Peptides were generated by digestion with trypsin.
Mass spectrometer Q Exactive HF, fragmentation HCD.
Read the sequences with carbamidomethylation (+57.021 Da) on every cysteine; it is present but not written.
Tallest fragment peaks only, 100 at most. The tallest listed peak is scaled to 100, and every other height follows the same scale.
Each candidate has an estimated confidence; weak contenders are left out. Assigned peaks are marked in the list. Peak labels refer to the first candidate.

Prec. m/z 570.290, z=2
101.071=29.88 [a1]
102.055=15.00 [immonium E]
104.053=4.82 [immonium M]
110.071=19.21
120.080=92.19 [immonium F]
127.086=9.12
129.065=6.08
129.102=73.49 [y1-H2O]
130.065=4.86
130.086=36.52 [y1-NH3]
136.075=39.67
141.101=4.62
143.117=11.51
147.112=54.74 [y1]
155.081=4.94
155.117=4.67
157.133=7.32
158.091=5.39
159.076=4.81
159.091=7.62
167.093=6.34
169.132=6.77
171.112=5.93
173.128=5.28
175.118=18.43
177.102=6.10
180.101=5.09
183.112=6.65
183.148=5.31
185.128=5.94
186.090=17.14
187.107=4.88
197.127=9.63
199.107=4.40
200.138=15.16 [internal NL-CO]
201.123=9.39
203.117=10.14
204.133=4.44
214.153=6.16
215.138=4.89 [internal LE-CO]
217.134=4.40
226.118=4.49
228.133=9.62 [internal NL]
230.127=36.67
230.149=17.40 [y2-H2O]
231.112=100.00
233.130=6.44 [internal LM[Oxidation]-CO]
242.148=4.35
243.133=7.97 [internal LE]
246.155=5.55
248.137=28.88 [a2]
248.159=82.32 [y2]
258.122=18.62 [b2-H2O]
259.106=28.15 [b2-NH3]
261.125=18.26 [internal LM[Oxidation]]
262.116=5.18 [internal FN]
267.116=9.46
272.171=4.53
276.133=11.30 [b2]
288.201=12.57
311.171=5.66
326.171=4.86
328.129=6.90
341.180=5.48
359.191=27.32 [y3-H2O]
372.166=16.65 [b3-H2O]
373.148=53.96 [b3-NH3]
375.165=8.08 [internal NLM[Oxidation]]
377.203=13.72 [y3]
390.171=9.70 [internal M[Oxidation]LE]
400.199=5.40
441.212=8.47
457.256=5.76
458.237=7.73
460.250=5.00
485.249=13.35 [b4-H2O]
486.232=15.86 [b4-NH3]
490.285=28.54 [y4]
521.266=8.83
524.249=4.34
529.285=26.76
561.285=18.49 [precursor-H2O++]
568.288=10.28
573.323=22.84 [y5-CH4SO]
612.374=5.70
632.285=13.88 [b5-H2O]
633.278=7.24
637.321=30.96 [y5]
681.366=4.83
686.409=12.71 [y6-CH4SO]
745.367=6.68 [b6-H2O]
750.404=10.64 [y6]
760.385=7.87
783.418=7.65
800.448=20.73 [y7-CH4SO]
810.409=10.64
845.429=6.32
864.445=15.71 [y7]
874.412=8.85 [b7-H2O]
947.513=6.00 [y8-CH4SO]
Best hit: QFNLM[Oxidation]LETK
Certainty: 99%
Modifications: oxidation on M5 | Elemental formula: C50H82N12O16S | Share of listed intensity explained: 60% | Cleavages seen: 7 of 8 | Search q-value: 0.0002 | Measured neutral mass: 1138.565 Da | Residues whose order the peaks leave open: Q1-F2